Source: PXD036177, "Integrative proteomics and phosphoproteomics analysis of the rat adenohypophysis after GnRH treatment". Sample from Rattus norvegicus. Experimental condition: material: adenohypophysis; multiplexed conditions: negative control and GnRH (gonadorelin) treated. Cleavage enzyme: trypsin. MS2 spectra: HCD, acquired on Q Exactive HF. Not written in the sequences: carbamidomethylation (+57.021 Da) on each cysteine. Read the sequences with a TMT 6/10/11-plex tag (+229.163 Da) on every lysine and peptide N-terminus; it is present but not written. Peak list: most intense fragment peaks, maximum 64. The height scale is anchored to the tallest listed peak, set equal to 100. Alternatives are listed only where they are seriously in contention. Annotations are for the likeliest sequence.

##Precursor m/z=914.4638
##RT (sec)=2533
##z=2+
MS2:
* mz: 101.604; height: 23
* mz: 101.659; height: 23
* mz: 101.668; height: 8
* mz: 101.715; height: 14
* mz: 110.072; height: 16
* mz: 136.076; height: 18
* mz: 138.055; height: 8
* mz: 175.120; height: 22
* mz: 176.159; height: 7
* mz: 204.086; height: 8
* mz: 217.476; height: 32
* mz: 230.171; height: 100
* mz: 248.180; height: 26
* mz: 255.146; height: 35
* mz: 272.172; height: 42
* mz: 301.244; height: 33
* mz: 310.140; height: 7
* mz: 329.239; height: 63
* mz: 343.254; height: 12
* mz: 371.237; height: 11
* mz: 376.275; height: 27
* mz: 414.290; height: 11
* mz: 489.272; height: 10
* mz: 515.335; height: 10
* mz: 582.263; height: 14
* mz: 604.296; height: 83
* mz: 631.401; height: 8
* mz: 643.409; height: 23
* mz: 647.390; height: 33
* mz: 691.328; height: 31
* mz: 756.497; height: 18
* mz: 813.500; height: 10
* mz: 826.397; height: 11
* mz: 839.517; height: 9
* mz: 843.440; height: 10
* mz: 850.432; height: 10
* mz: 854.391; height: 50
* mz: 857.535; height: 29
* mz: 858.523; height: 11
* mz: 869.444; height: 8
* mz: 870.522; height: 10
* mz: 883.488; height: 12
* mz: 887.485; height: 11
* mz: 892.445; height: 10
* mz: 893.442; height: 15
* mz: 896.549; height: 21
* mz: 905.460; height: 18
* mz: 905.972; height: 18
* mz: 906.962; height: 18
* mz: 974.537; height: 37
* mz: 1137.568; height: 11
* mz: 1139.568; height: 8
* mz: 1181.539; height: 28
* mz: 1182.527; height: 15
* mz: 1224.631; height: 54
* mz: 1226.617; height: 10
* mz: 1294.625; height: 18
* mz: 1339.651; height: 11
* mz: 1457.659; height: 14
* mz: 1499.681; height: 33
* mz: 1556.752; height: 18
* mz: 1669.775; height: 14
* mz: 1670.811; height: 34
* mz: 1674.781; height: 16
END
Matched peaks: 175.120 y1; 272.172 y2; 371.237 y3; 647.390 y5; 974.537 y8; 1224.631 y10; 1339.651 y11; 1499.681 y12; 329.239 b1; 489.272 b2; 604.296 b3; 691.328 b4; 854.391 b5; 1181.539 b8; 1294.625 b9; 1556.752 b11; 255.146 y2-NH3; 301.244 a1; 826.397 a5; 905.460 prec-H2O 2+; 136.076 imm(Y); 230.171 intact tag
Match: VCDSYPTELYVPR
ID confidence: firm, 99%
PTMs: only the fixed ones
Calculated mass: 1826.9076 Da
Explained intensity: 55%
From protein: Myotubularin related protein 7 (Mtmr7, A0A8I6GGY0)
Protein's organism: Rattus norvegicus
Order not fixed by the main ion series: P6-E8